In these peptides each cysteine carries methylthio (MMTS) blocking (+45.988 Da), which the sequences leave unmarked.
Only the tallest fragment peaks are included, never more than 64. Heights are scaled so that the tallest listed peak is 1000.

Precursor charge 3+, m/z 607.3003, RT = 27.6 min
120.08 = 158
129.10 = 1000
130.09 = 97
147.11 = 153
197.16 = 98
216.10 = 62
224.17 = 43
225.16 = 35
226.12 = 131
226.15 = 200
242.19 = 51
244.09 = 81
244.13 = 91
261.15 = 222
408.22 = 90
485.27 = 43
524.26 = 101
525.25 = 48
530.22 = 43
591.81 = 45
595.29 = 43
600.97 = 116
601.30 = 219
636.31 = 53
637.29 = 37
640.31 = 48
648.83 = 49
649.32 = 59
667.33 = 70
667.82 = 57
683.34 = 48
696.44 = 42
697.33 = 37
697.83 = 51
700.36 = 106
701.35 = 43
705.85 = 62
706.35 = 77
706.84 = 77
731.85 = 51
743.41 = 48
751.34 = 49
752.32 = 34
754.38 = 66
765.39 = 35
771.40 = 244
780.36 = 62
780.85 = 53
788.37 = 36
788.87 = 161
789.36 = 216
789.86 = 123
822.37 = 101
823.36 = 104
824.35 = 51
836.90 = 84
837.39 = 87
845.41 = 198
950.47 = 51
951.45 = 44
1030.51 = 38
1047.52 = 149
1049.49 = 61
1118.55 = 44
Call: KLNESQAPKADNN[+0.9840]FNK picked at isotope +1 (less likely, 25%) / KLNESQAPKADN[+0.9840]NFNK picked at isotope +1 (less likely, 20%) / anything else (about even, 55%)
Neutral mass: 1818.879 Da (M+1 peak)
Assigned peaks for the leading candidate: 120.08 is imm(F), 129.10 is y1-18, 130.09 is y1-17, 147.11 is y1, 216.10 is internal-SQ, 224.17 is b2-18, 225.16 is b2-17, 226.15 is internal-PK, 242.19 is b2, 244.09 is internal-NE, 244.13 is y2-17, 261.15 is y2, 408.22 is y3, 485.27 is b4, 591.81 is b11(2+), 600.97 is precursor-18(3+), 601.30 is precursor-17(3+), 637.29 is y5, 648.83 is b12(2+), 649.32 is b12(2+) isotope, 667.82 is y12(2+), 683.34 is b6-17, 697.33 is b13-18(2+), 697.83 is b13-17(2+), 700.36 is b6, 706.35 is b13(2+), 743.41 is a7, 752.32 is y6, 754.38 is b7-17, 771.40 is b7, 780.36 is y14-18(2+), 780.85 is y14-17(2+), 789.36 is y14(2+), 823.36 is y7, 836.90 is b15(2+), 837.39 is y15-17(2+), 951.45 is y8

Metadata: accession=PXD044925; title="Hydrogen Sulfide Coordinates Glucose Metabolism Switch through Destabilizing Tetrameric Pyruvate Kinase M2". Sample species: Homo sapiens. Sample conditions: strain: MDA-MB-231; material: cell lysate; treatment: sodium hydrosulfide (NaHS); dose: 100 nM for 30 min; extract: anti-PKM2 immunoprecipitation. For digestion, trypsin was used. MS2 fragmentation method: HCD.